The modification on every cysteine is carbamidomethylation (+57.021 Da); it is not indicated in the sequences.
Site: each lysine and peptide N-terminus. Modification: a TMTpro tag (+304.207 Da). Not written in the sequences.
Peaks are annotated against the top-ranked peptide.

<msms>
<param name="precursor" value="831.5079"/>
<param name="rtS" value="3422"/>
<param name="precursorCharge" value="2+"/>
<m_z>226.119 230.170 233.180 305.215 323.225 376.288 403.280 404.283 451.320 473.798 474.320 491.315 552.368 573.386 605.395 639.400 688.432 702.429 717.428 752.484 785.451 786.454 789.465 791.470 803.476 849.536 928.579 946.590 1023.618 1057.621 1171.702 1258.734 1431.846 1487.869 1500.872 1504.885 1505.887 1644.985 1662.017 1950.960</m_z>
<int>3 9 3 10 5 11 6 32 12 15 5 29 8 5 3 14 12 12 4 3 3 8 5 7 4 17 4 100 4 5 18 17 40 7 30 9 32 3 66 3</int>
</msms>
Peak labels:
451.320 y1
552.368 y2
639.400 y3
752.484 y4
849.536 y5
946.590 y6
473.798 y6²⁺
1171.702 y8
1258.734 y9
404.283 b1
491.315 b2
1023.618 b7
928.579 y6-H2O
1057.621 y7-NH3
376.288 a1
1662.017 precursor
226.119 PQ internal
305.215 cleaved tag
Leading candidate: VSPQPPLSTK - firm, 99%
PTMs: only the fixed ones
Elemental formula: C63[13C]14H130N14[15N]4O21
Calculated mass: 1661.0009 Da
Mass error: +0.2 ppm
Intensity explained: 63%
Backbone bonds with an ion: 8 of 9
Source protein: Protein bassoon (Bsn, O88778)
Precursor neutral mass: 1661.001 Da
Order not shown by the fragments: P3-Q4

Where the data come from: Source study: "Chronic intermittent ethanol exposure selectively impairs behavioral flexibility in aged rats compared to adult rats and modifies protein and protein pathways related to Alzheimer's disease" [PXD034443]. Origin (species): Rattus norvegicus. Sample conditions: material: hippocampus; time: young adult (8 weeks old at start); tmt mix: ethanol gavage and water gavage rats; fraction: 11. Digestion of the proteins employed trypsin. Data acquired on Q Exactive HF.